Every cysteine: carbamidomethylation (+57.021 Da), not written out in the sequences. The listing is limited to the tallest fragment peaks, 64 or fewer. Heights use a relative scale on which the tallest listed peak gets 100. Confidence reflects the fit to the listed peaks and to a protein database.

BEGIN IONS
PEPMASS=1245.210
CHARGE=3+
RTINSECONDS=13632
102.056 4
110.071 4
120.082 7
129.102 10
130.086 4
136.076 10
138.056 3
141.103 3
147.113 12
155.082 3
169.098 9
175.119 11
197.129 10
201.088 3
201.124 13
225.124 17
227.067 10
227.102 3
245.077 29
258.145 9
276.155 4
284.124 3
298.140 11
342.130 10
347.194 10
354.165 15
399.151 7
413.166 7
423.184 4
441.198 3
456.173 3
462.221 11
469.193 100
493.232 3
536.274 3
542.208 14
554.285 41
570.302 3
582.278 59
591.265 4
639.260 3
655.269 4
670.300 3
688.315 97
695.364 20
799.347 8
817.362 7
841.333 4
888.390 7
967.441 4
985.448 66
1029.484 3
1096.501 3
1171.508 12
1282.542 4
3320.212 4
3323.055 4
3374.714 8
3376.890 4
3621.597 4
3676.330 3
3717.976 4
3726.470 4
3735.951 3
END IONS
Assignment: QLEDILSTYCVDNNQGGPGEDGAQGEPAEPEDAEK as its M+1 isotope
Posterior probability: 50%
Could also be: Q[Deamidated]LEDILSTYCVDNNQGGPGEDGAQGEPAEPEDAEK [40%]
Deamidation and a 13C precursor both add about 1 Da.
Protein: Alpha-taxilin (TXLNA, P40222)
Protein positions: 78-112
Species: Homo sapiens
Peak identities under the best match: 469.193 b4-NH3 | 688.315 y6 | 985.448 y9 | 582.278 b5-NH3 | 245.077 internal ED | 695.364 b6-NH3 | 225.124 b2-NH3 | 354.165 b3-NH3 | 542.208 internal PEDAE | 201.124 internal LS | 1171.508 y11 | 147.113 y1 | 298.140 internal EPA | 462.221 y4 | 129.102 y1-H2O | 347.194 y3 | 227.067 internal ED-H2O | 342.130 internal PED | 136.076 Imm-Y | 169.098 internal PA | 258.145 y2-H2O | 799.347 y7-H2O | 399.151 internal PGED | 817.362 y7 | 888.390 y8 | 413.166 internal PEDA | 130.086 y1-NH3 | 102.056 Imm-E | 967.441 y9-H2O | 591.265 y5 | 1282.542 y12-NH3 | 276.155 y2 | 141.103 internal PA-CO | 284.124 internal PGE | 670.300 y6-H2O | 456.173 internal PGEDG | 227.102 internal EP | 639.260 internal PAEPED | 155.082 internal GP | 493.232 y9^2 | 201.088 internal AE | 1096.501 y10-H2O

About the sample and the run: The sample originates from Homo sapiens. Conditions of this sample: strain: HUVEC (primary human umbilical vein endothelial cells); material: endothelial cells; treatment: interleukin 1-beta; extract: nuclear protein fraction; method: label-free DDA, Q Exactive. The proteins were cleaved with trypsin. Ions fragmented via HCD.